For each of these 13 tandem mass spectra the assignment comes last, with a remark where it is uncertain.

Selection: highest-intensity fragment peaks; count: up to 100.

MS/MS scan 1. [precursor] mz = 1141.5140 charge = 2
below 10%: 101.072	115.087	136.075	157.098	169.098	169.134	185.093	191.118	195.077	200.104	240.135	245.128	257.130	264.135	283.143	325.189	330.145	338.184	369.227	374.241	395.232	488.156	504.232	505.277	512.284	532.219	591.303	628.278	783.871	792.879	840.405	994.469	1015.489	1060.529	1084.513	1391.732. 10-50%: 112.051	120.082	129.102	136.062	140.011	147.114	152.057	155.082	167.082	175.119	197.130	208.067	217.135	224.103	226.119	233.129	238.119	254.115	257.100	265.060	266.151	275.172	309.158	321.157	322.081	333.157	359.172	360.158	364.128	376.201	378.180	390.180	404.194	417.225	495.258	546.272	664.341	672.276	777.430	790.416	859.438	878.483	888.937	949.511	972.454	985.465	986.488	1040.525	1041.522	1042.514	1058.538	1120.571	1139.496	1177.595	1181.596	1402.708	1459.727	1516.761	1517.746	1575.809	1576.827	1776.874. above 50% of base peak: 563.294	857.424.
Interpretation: GPS[Phospho]PSPYGGPQGGNATLTPQYR
Probability: 95%
Calculated monoisotopic mass: 2281.0165 Da
Ion assignments:
* 101.072 = imm. Q
* 136.075 = imm. Y
* 155.082 = b2
* 175.119 = y1
* 224.103 = b3-98
* 321.157 = b4-98
* 322.081 = b3
* 338.184 = y2
* 488.156 = b5-18
* 546.272 = y4-17
* 563.294 = y4
* 664.341 = y5
* 777.430 = y6
* 840.405 = y16^2
* 878.483 = y7
* 888.937 = y17^2
* 949.511 = y8
* 972.454 = y19-17^2
* 1015.489 = y20-98^2
* 1120.571 = y10
* 1177.595 = y11
* 1402.708 = y13
* 1459.727 = y14
* 1516.761 = y15
* 1776.874 = y17

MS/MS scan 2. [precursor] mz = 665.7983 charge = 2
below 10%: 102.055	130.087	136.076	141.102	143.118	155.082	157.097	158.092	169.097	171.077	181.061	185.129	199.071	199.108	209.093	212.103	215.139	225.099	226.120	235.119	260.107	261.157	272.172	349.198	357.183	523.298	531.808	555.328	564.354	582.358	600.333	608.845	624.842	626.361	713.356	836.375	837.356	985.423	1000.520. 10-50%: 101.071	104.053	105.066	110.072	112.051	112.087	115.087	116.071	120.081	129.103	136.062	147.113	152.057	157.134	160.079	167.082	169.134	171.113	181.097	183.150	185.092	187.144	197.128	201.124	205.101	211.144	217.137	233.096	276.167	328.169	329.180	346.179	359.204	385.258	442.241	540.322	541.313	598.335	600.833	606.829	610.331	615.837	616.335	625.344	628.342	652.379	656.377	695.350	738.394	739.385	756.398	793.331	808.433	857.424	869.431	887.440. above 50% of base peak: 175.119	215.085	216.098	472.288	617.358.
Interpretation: MTIMQSS[Phospho]PVTR
Probability: 95%
Calculated monoisotopic mass: 1329.5822 Da
Ion assignments:
* 101.071 = imm. Q
* 104.053 = imm. M
* 112.087 = imm. R-17
* 158.092 = y1-17
* 175.119 = y1
* 205.101 = a2
* 215.085 = b2-18
* 233.096 = b2
* 276.167 = y2
* 328.169 = b3-18
* 346.179 = b3
* 472.288 = y4
* 541.313 = y5-98
* 628.342 = y6-98
* 756.398 = y7-98
* 836.375 = y7-18
* 837.356 = y7-17
* 887.440 = y8-98
* 985.423 = y8
* 1000.520 = y9-98

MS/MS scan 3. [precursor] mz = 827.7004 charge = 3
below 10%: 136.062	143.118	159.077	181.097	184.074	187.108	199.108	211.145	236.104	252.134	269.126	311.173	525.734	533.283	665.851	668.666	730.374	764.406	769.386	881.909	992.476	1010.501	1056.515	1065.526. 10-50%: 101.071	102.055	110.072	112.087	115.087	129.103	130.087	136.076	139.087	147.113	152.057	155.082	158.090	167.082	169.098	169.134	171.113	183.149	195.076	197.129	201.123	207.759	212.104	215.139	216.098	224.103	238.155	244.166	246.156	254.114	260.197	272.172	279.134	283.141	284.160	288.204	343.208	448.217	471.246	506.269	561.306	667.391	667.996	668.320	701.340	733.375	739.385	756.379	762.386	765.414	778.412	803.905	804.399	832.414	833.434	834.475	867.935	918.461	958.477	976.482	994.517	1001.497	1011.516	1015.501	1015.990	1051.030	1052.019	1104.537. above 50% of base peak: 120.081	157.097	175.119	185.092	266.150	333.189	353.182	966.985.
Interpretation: SPVS[Phospho]PTAGEFTFAPRQS[Phospho]LDSAR
Probability: 65%
Other contenders: S[Phospho]PVSPTAGEFTFAPRQS[Phospho]LDSAR, probability 20%; SPVS[Phospho]PTAGEFT[Phospho]FAPRQSLDSAR, probability 10%
The peaks do not settle the modification site.
Ion assignments (top candidate):
* 101.071 = imm. Q
* 102.055 = imm. E
* 112.087 = imm. R-17
* 120.081 = imm. F
* 157.097 = a2
* 158.090 = y1-17
* 159.077 = int(SA)
* 167.082 = b2-18
* 169.098 = int(AP)
* 169.134 = int(PV-28)
* 171.113 = int(PT-28)
* 175.119 = y1
* 181.097 = int(PT-18)
* 185.092 = b2
* 197.129 = int(PV)
* 199.108 = int(PT)
* 216.098 = y4-17^2
* 246.156 = y2
* 266.150 = b3-18
* 284.160 = b3
* 333.189 = y3
* 353.182 = b4-98
* 448.217 = y4
* 506.269 = y9-98^2
* 561.306 = y5
* 665.851 = y12-98^2
* 739.385 = y13-98^2
* 803.905 = y14-98^2
* 832.414 = y15-98^2
* 867.935 = y16-98^2
* 918.461 = y17-98^2
* 966.985 = y18-98^2
* 1056.515 = b11-98

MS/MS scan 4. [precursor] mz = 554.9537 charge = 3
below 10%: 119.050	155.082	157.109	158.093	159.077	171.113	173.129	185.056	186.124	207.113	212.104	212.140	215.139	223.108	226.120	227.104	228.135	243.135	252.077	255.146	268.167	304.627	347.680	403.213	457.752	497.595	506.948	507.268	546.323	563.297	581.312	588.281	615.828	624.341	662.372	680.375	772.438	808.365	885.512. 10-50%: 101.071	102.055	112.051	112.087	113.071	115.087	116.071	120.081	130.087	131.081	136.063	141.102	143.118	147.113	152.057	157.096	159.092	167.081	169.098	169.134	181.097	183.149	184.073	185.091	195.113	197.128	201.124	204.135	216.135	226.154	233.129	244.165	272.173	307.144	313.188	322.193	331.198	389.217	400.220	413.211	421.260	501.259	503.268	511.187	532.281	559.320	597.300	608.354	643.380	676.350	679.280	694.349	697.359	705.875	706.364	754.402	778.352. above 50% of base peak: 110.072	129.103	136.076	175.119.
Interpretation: KSS[Phospho]QPAVLEPSKSPK
Probability: 90%
Other contenders: KS[Phospho]SQPAVLEPSKSPK, probability 10%
The peaks do not settle the modification site.
Calculated monoisotopic mass: 1661.8390 Da
Ion assignments (top candidate):
* 101.071 = imm. Q
* 102.055 = imm. E
* 129.103 = y1-18
* 130.087 = y1-17
* 147.113 = y1
* 157.096 = y3-18^2
* 207.113 = b4-98^2
* 216.135 = b2
* 226.154 = y2-18
* 244.165 = y2
* 304.627 = b5^2
* 313.188 = y3-18
* 322.193 = y6^2
* 331.198 = y3
* 413.211 = b4-98
* 511.187 = b4
* 546.323 = y5
* 581.312 = b6-98
* 643.380 = y6
* 679.280 = b6
* 680.375 = b7-98
* 754.402 = y7-18
* 778.352 = b7
* 885.512 = y8

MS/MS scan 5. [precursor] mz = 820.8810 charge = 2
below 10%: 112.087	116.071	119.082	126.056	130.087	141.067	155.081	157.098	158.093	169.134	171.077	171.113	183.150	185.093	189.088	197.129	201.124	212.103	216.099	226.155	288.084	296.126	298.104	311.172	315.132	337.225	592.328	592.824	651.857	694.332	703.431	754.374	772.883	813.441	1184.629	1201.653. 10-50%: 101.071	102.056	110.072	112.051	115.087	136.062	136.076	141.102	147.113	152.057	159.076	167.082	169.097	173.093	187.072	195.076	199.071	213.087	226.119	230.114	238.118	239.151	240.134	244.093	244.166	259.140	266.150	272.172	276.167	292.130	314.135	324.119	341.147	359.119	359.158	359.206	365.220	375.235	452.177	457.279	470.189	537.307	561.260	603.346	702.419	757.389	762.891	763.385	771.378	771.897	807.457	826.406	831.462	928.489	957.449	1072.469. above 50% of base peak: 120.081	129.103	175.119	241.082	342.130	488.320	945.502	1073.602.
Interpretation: [Acetyl]-T[Phospho]DTQKNEVDLVTR
Probability: 95%
Other contenders: [Acetyl]-TDT[Phospho]QKNEVDLVTR, probability 5%
The peaks do not settle the modification site.
Calculated monoisotopic mass: 1639.7454 Da
Ion assignments (top candidate):
* 101.071 = imm. Q
* 102.056 = imm. E
* 112.087 = imm. R-17
* 158.093 = y1-17
* 175.119 = y1
* 241.082 = b2-98
* 259.140 = y2-17
* 276.167 = y2
* 342.130 = b3-98
* 375.235 = y3
* 470.189 = b4-98
* 488.320 = y4
* 537.307 = y9^2
* 592.328 = y10-18^2
* 592.824 = y10-17^2
* 603.346 = y5
* 651.857 = y11^2
* 702.419 = y6
* 771.897 = prec-98^2
* 813.441 = y7-18
* 831.462 = y7
* 945.502 = y8
* 1073.602 = y9
* 1184.629 = y10-17
* 1201.653 = y10

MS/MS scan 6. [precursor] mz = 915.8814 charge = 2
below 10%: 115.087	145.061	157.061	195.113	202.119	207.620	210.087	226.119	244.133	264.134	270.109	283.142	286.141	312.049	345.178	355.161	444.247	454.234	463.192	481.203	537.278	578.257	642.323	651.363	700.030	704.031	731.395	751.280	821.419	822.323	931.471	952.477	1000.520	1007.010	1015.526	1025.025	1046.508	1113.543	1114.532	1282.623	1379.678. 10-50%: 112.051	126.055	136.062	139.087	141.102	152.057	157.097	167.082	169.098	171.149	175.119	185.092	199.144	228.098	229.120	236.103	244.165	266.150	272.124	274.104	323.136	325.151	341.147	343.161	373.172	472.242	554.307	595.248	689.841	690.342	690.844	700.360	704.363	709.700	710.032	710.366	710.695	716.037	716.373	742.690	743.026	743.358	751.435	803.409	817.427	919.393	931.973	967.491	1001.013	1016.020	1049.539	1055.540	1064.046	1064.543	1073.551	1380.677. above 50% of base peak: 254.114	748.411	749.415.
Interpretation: VVSGEVENPASS[Phospho]PSS[Phospho]PK
Probability: 50%
Other contenders: VVSGEVENPAS[Phospho]SPSS[Phospho]PK, probability 20%; VVSGEVENPASS[Phospho]PS[Phospho]SPK, probability 10%
The peaks do not settle the modification site.
Ion assignments (top candidate):
* 171.149 = a2
* 199.144 = b2
* 244.165 = y2
* 444.247 = a5
* 454.234 = b5-18
* 472.242 = b5
* 595.248 = y5
* 919.393 = y9-98

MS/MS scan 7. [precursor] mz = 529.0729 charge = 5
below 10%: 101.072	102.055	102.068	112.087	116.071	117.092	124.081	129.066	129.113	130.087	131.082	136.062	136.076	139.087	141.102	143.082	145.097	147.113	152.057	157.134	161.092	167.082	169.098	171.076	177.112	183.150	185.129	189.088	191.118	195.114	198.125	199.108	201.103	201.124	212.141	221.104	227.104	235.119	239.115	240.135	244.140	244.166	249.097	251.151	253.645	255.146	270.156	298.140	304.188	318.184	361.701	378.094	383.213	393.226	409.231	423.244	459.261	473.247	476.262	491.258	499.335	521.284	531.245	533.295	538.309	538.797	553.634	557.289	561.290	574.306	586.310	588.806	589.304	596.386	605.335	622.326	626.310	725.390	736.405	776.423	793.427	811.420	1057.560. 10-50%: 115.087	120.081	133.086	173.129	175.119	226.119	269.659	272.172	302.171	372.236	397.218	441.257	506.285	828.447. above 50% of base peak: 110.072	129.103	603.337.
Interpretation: SRKS[Phospho]PPSATSIAAIHTQPQPPHPR
Probability: 95%
Calculated monoisotopic mass: 2640.3286 Da
Ion assignments:
* 101.072 = imm. Q
* 110.072 = imm. H
* 112.087 = imm. R-17
* 115.087 = int(AA-28)
* 129.113 = imm. R
* 143.082 = int(AA)
* 157.134 = int(IA-28)
* 161.092 = int(TS-28)
* 171.076 = int(TS-18)
* 173.129 = int(SI-28)
* 175.119 = y1
* 185.129 = int(IA)
* 189.088 = int(TS)
* 195.114 = int(PP)
* 198.125 = int(QP-28)
* 201.124 = int(SI)
* 221.104 = int(HT-18)
* 226.119 = int(QP)
* 235.119 = int(PH)
* 239.115 = int(HT)
* 244.140 = b2
* 251.151 = int(IH)
* 253.645 = y4^2
* 255.146 = y2-17
* 269.659 = b5-98^2
* 272.172 = y2
* 302.171 = y5^2
* 318.184 = b6-98^2
* 361.701 = b7-98^2
* 372.236 = b3
* 393.226 = int(AAIH)
* 397.218 = b8-98^2
* 409.231 = y3
* 441.257 = b4-98
* 491.258 = b10-98^2
* 506.285 = y4
* 531.245 = b10-18^2
* 538.309 = b5-98
* 586.310 = y5-17
* 588.806 = y10-18^2
* 589.304 = y10-18^2 isotope
* 603.337 = y5
* 725.390 = y13^2
* 793.427 = b8-98
* 811.420 = y7-17
* 828.447 = y7
* 1057.560 = y9

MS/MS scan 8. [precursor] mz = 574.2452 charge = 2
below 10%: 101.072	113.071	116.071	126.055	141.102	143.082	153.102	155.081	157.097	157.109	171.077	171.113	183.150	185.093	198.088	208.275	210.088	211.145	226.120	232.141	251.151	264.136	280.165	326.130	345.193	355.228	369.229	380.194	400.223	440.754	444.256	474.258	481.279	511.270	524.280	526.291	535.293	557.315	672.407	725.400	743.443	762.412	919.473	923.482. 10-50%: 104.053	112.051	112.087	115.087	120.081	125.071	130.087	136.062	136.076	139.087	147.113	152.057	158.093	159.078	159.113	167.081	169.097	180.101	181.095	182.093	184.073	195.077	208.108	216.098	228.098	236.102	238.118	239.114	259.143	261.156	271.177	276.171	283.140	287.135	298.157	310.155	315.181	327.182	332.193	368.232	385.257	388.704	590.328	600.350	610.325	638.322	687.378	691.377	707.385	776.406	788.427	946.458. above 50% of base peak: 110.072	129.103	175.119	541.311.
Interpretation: MS[Phospho]SATGSLTGR
Probability: 50%
Other contenders: MSS[Phospho]ATGSLTGR, probability 45%
The peaks do not settle the modification site.
Ion assignments (top candidate):
* 104.053 = imm. M
* 112.087 = imm. R-17
* 157.109 = y1-18
* 158.093 = y1-17
* 175.119 = y1
* 232.141 = y2
* 315.181 = y3-18
* 590.328 = y6
* 691.377 = y7
* 762.412 = y8

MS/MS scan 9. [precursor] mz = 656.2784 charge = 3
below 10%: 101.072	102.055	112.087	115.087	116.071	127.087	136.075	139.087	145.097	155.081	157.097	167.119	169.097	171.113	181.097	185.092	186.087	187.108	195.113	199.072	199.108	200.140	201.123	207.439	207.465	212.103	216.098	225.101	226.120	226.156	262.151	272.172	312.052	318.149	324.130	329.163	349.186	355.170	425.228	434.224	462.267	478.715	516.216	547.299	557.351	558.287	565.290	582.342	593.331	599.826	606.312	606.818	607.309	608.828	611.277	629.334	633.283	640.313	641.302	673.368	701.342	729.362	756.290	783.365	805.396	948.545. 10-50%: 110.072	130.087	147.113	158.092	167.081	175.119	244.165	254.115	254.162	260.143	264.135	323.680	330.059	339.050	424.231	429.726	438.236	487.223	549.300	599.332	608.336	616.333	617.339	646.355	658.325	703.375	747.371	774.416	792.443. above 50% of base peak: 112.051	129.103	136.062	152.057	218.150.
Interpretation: EGHNEAGT[Phospho]TSEAGPSLSSR
Probability: 40%
Other contenders: EGHNEAGTT[Phospho]SEAGPSLSSR, probability 25%; EGHNEAGTTS[Phospho]EAGPSLSSR, probability 25%
The peaks do not settle the modification site.
Ion assignments (top candidate):
* 102.055 = a1
* 110.072 = imm. H
* 112.087 = imm. R-17
* 158.092 = y1-17
* 175.119 = y1
* 262.151 = y2
* 323.680 = y6^2
* 324.130 = b3
* 349.186 = y3
* 462.267 = y4
* 549.300 = y5
* 646.355 = y6
* 703.375 = y7
* 774.416 = y8

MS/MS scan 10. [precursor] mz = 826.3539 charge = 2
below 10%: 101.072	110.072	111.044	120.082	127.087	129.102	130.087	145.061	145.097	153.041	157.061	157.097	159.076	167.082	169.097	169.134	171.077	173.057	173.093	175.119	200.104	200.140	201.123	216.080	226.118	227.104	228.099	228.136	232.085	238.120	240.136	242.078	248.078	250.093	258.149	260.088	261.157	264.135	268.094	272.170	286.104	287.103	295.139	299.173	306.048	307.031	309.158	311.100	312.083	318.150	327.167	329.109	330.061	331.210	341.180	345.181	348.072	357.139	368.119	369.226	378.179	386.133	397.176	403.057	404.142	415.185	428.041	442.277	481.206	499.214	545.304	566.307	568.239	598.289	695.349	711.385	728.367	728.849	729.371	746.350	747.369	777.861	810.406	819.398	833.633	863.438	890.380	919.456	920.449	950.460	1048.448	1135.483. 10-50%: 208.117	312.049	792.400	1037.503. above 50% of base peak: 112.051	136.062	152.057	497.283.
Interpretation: DGSSGLSSAPES[Phospho]PPQR
Probability: 99%
Calculated monoisotopic mass: 1650.6887 Da
Ion assignments:
* 101.072 = imm. Q
* 145.061 = a2
* 173.057 = b2
* 175.119 = y1
* 242.078 = b3-18
* 260.088 = b3
* 329.109 = b4-18
* 386.133 = b5-18
* 404.142 = b5
* 481.206 = y8^2
* 497.283 = y4
* 499.214 = b6-18
* 566.307 = y5-98
* 568.239 = y10^2
* 695.349 = y6-98
* 792.400 = y7-98
* 863.438 = y8-98
* 890.380 = y7
* 950.460 = y9-98
* 1037.503 = y10-98
* 1048.448 = y9
* 1135.483 = y10

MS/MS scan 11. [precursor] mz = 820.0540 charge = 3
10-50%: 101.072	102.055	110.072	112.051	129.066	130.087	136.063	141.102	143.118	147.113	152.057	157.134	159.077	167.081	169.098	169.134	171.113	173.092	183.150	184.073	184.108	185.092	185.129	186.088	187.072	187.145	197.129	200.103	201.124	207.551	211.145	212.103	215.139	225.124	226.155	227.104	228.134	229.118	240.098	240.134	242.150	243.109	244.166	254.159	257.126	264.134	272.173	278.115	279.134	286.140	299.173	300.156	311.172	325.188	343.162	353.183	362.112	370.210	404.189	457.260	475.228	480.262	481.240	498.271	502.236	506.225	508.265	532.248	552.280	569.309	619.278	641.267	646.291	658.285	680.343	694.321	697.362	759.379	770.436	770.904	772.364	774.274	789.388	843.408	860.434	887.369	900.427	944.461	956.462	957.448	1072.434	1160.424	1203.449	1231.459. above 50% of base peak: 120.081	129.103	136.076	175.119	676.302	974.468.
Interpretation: QQLQAQYGGLDALGQLGSGGS[Phospho]SSR
Probability: 55%
Other contenders: QQLQAQYGGLDALGQLGSGGSSS[Phospho]R, probability 25%; QQLQAQYGGLDALGQLGSGGSS[Phospho]SR, probability 20%
The peaks do not settle the modification site.
Ion assignments (top candidate):
* 101.072 = a1
* 136.076 = imm. Y
* 175.119 = y1
* 228.134 = int(GGL)
* 240.098 = b2-17
* 242.150 = int(ALG)
* 257.126 = b2
* 278.115 = int(YGG)
* 286.140 = int(GLD)
* 299.173 = int(LGQ)
* 300.156 = int(LDA)
* 343.162 = int(GGLD)
* 353.183 = b3-17
* 370.210 = b3
* 475.228 = y5-98
* 480.262 = b4-18
* 481.240 = b4-17
* 498.271 = b4
* 532.248 = y6-98
* 552.280 = b5-17
* 569.309 = b5
* 619.278 = y7-98
* 676.302 = y8-98
* 680.343 = b6-17
* 697.362 = b6
* 774.274 = y8
* 789.388 = y9-98
* 843.408 = b7-17
* 860.434 = b7
* 887.369 = y9
* 900.427 = b8-17
* 956.462 = b9-18
* 957.448 = b9-17
* 974.468 = b9
* 1072.434 = y11

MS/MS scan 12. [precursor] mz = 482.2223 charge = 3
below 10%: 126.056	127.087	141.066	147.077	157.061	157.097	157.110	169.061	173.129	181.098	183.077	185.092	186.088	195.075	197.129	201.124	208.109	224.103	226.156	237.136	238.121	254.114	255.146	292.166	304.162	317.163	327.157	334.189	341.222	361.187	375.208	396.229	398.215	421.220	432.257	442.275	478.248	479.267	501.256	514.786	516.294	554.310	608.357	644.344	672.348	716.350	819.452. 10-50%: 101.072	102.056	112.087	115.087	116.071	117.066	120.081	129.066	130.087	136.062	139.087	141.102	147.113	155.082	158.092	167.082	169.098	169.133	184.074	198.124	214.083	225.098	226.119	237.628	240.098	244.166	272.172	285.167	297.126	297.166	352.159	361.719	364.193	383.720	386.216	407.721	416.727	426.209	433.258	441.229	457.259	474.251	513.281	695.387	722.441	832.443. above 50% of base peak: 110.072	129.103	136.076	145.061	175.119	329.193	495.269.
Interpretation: SGSSPVHSIPS[Phospho]PGR
Probability: 95%
Calculated monoisotopic mass: 1443.6508 Da
Ion assignments:
* 110.072 = imm. H
* 112.087 = imm. R-17
* 117.066 = a2
* 145.061 = b2
* 157.110 = y1-18
* 158.092 = y1-17
* 175.119 = y1
* 214.083 = b3-18
* 297.126 = y5^2
* 329.193 = y3
* 334.189 = int(PVH)
* 398.215 = y4-98
* 416.727 = y8-98^2
* 421.220 = int(SPVH)
* 495.269 = y5-98
* 514.786 = y10-98^2
* 608.357 = y6-98
* 695.387 = y7-98
* 832.443 = y8-98

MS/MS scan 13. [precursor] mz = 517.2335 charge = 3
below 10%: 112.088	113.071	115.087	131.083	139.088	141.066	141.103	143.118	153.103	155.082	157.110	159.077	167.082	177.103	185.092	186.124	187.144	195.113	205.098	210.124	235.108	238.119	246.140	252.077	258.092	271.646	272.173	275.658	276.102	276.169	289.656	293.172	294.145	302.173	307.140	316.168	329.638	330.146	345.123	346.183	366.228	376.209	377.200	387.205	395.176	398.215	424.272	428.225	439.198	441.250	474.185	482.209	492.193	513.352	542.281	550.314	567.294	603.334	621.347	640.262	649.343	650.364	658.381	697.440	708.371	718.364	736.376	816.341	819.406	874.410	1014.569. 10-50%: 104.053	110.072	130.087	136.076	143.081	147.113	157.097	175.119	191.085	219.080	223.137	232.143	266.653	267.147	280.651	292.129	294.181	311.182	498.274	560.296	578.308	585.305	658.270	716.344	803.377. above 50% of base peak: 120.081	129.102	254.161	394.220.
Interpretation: RPGT[Phospho]PSASMSGFFK
Probability: 99%
Calculated monoisotopic mass: 1548.6796 Da
Ion assignments:
* 104.053 = imm. M
* 112.088 = imm. R-17
* 120.081 = imm. F
* 129.102 = y1-18
* 130.087 = y1-17
* 131.083 = int(SA-28)
* 141.066 = int(SA-18)
* 147.113 = y1
* 155.082 = int(PG)
* 157.097 = int(PS-28)
* 159.077 = int(SA)
* 167.082 = int(PS-18)
* 177.103 = int(GF-28)
* 185.092 = int(PS)
* 191.085 = int(SM-28)
* 205.098 = int(GF)
* 219.080 = int(SM)
* 246.140 = b5-98^2
* 254.161 = b2
* 258.092 = int(MSG-18)
* 276.102 = int(MSG)
* 276.169 = y2-18
* 289.656 = b6-98^2
* 292.129 = int(SGF)
* 293.172 = b3-18
* 294.181 = y2
* 311.182 = b3
* 329.638 = b6-18^2
* 394.220 = b4-98
* 439.198 = int(SGFF)
* 441.250 = y3
* 474.185 = b4-18
* 492.193 = b4
* 498.274 = y4
* 567.294 = y5-18
* 578.308 = b6-98
* 585.305 = y5
* 640.262 = y12-17^2
* 649.343 = b7-98
* 658.270 = b6-18
* 716.344 = y6
* 736.376 = b8-98
* 803.377 = y7
* 816.341 = b8-18
* 874.410 = y8

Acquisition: This sample is of Neurospora crassa origin. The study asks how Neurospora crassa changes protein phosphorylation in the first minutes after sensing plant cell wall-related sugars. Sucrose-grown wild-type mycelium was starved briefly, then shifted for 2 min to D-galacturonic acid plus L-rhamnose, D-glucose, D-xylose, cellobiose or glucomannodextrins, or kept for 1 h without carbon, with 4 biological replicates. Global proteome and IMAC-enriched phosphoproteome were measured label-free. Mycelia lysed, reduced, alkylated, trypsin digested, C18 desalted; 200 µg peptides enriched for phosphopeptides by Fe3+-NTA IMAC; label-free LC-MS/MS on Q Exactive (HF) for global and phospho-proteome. Proteolysis was carried out with trypsin.